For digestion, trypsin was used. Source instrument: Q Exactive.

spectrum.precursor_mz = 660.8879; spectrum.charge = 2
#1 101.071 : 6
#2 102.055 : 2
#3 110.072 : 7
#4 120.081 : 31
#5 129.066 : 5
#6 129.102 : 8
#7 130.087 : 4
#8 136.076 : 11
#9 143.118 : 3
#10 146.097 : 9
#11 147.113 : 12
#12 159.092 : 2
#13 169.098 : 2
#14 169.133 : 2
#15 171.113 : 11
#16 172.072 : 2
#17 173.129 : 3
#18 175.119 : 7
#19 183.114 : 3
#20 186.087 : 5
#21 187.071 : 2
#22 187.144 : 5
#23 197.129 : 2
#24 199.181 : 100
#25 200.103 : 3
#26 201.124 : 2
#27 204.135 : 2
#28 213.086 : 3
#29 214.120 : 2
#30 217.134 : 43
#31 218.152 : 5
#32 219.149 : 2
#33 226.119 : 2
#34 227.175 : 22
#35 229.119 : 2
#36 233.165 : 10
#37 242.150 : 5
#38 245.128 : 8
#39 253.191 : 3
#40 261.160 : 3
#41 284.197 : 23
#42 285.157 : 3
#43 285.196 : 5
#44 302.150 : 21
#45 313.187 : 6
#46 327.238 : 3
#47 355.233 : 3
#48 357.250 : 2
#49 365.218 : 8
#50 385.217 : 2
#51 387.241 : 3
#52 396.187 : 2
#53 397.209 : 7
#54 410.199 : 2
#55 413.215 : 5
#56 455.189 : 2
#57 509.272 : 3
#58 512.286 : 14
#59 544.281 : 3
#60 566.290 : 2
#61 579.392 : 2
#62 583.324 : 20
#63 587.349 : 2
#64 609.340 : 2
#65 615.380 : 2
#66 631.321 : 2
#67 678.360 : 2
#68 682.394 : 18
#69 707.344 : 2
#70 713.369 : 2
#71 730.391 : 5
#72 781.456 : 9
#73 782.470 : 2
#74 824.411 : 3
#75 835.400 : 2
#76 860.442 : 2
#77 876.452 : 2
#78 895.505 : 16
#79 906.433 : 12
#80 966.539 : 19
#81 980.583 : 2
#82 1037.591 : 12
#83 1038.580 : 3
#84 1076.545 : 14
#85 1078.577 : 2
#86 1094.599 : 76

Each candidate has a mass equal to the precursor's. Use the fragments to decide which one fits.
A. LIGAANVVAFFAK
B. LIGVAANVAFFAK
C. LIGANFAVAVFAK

A, which is LIGAANVVAFFAK.

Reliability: 99%
Fragment annotation:
- 147.113: y1
- 218.152: y2
- 365.218: y3
- 512.286: y4
- 583.324: y5
- 682.394: y6
- 781.456: y7
- 895.505: y8
- 966.539: y9
- 1094.599: y11
- 227.175: b2
- 284.197: b3
- 355.233: b4
- 129.102: y1-18
- 130.087: y1-17
- 201.124: y2-17
- 199.181: a2
- 327.238: a4
- 101.071: int(GA-28)
- 129.066: int(GA)
- 143.118: int(IG-28)
- 171.113: int(IG)
- 186.087: int(AN)
- 200.103: int(GAA)
- 214.120: int(NV)
- 242.150: int(IGA)
- 285.157: int(ANV)
- 313.187: int(NVV)
- 120.081: imm. F